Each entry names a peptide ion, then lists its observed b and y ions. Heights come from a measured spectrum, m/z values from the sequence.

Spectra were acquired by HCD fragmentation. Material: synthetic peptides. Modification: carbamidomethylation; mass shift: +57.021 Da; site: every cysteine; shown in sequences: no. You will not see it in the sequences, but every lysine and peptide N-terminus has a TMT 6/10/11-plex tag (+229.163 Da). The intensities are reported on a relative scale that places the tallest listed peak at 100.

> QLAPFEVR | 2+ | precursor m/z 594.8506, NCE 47
175.119 84 y_1
274.187 84 y_2
358.229 100 b_1
403.230 4 y_3
471.313 68 b_2
542.350 76 b_3
550.298 2 y_4
639.403 3 b_4
647.351 13 y_5
718.388 8 y_6
786.471 6 b_5
831.472 6 y_7
915.514 3 b_6

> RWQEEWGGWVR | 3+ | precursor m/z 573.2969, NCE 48
175.119 100 y_1
193.639 14 b_1++
274.187 14 y_2
350.708 7 b_3++
386.271 21 b_1
415.230 14 b_4++
460.267 7 y_3
479.751 29 b_5++
517.288 11 y_4
572.351 32 b_2
572.790 7 b_6++
574.310 50 y_5
601.301 18 b_7++
629.812 11 b_8++
760.389 18 y_6
829.452 4 b_4
889.432 7 y_7
958.494 7 b_5
1018.474 4 y_8

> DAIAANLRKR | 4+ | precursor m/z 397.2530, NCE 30
175.119 9 y_1
267.859 5 y_4+++
305.873 4 y_5+++
329.552 10 y_6+++
345.197 20 b_1
353.231 19 y_7+++
401.285 10 y_4++
414.605 13 y_9+++
416.234 100 b_2
458.306 23 y_5++
471.298 14 b_9+++
493.825 55 y_6++
529.343 98 y_7++
585.885 9 y_8++
600.355 20 b_4
621.404 6 y_9++

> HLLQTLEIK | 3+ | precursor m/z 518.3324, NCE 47
184.118 3 b_1++
240.660 6 b_2++
297.202 4 b_3++
361.232 8 b_4++
367.229 100 b_1
376.276 54 y_1
480.313 79 b_2
489.360 32 y_2
593.397 35 b_3
618.402 20 y_3
721.456 7 b_4
731.486 4 y_4
822.503 1 b_5
832.534 2 y_5

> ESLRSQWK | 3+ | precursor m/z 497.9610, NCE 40
358.219 10 b_4++
359.213 21 b_1
376.276 100 y_1
401.735 3 b_5++
446.245 49 b_2
465.764 3 b_6++
558.804 6 b_7++
559.329 28 b_3
562.355 40 y_2
567.335 15 y_7++
690.414 9 y_3
777.446 24 y_4
802.462 6 b_5
930.521 3 b_6

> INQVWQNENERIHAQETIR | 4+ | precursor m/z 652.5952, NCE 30
175.119 13 y_1
343.254 8 b_1
389.251 3 y_3
427.728 3 y_7++
457.297 16 b_2
518.293 3 y_4
537.273 5 y_13+++
562.320 8 y_9++
579.959 5 y_14+++
585.356 95 b_3
626.841 5 y_10++
630.997 8 b_13+++
641.986 13 y_15+++
646.352 13 y_5
683.863 18 y_11++
684.424 84 b_4
717.389 11 y_6
740.377 5 b_16+++
748.384 18 y_12++
805.406 82 y_13++
811.754 3 b_18+++
820.921 5 b_11++
854.448 5 y_7
869.435 79 y_14++
877.463 8 b_12++
962.475 100 y_15++
998.562 5 b_6
1012.009 5 y_16++

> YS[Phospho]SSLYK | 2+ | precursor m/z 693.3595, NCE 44
370.231 3 y_4++
376.276 100 y_1
393.234 48 b_1
539.339 46 y_2
652.423 11 y_3
739.455 11 y_4
826.487 8 y_5

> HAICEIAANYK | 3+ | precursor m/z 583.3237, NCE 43
184.118 3 b_1++
219.637 7 b_2++
276.179 13 b_3++
356.194 42 b_4++
367.229 52 b_1
376.276 64 y_1
420.715 48 b_5++
438.266 100 b_2
477.257 4 b_6++
539.339 36 y_2
551.350 76 b_3
653.382 25 y_3
711.381 21 b_4
724.419 21 y_4
795.456 15 y_5
840.424 37 b_5
908.540 1 y_6
953.508 2 b_6

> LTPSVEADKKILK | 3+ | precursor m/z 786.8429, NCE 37
343.254 85 b_1
376.276 54 y_1
444.302 59 b_2
489.360 15 y_2
602.444 11 y_3
628.387 7 b_4
658.983 100 y_5++
716.497 7 y_6++
727.455 7 b_5
752.016 22 y_7++
816.537 9 y_8++
856.498 11 b_6
866.071 4 y_9++
879.042 11 b_10++
909.587 4 y_10++
927.535 2 b_7
935.584 9 b_11++
958.113 61 y_11++
959.702 2 y_4
992.127 7 b_12++
1008.637 28 y_12++
1042.562 22 b_8